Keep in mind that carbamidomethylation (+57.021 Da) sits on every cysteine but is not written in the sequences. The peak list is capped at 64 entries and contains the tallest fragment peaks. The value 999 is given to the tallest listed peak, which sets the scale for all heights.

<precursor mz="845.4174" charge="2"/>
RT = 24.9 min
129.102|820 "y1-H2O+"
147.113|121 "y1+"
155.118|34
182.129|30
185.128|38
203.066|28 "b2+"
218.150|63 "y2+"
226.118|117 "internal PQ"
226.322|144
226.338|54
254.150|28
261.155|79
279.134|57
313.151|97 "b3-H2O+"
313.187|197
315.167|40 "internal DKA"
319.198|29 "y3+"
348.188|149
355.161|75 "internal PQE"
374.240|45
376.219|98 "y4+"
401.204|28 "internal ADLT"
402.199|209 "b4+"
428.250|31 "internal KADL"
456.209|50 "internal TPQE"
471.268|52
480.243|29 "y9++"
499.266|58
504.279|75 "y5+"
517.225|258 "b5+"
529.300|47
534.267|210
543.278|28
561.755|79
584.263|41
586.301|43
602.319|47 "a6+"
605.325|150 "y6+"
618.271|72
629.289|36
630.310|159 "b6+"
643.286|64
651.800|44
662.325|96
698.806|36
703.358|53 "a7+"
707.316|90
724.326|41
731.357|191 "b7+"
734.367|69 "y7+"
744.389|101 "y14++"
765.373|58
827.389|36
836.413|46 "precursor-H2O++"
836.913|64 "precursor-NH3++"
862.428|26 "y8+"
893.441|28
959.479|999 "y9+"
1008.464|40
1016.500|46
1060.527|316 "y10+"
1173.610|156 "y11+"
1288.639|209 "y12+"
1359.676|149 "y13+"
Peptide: SDKADLTPQETQGTAK, probability 99%
Modifications: none
Explained intensity: 70%
Cleavages seen: 14 of 15
Source protein: Breast carcinoma-amplified sequence 1 homolog (Bcas1, Q3ZB98)
Residues the ladder does not order: S1-D2

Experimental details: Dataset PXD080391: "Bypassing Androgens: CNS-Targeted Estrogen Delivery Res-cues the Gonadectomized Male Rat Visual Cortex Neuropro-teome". Source species: Rattus norvegicus. The sample: strain: Brown Norway; material: visual cortex. The protein sample was treated with trypsin for digestion. Tandem mass spectra were obtained on Orbitrap Exploris 480.